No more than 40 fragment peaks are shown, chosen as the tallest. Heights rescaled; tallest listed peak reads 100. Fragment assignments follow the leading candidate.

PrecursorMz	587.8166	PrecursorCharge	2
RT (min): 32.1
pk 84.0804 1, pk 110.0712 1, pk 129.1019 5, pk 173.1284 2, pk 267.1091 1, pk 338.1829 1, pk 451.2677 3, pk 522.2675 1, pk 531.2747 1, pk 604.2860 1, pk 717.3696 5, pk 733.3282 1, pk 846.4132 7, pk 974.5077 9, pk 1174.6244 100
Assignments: 451.2677 (y3 +YRL), 717.3696 (y5 +HE), 846.4132 (y6 +E), 974.5077 (y7 +K), 522.2675 (b8^2), 173.1284 (a2), 1174.6244 (p), 84.0804 (immonium K-NH3), 110.0712 (immonium H)
Sequence: SLKEHEYRL
Conf.: 0.90
Other possibilities: SIKELNERW 0.10
Another sequence also explains some of the peaks.
Elemental formula: C52H83N15O16
Mass error: +3.8 ppm
Matched intensity: 92%
Bonds covered: 5 of 8
From protein: Zinc finger protein RFP (TRIM27, P14373)
Position in protein: 192-200
Measured neutral mass: 1173.619 Da
Order not fixed by the main ion series: S1-L2, H5-E6, Y7-R8

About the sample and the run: Biological source: Homo sapiens. Sample details: run type: fraction series; strain: SK-N-MC expressing HLA-A*02:01; material: cells; health: Ewing sarcoma; treatment: untreated; extract: HLA class I peptides (bb7.2 immunoprecipitation); fraction: 6. The peptides went into the measurement without being digested by a protease. Run on Orbitrap Fusion.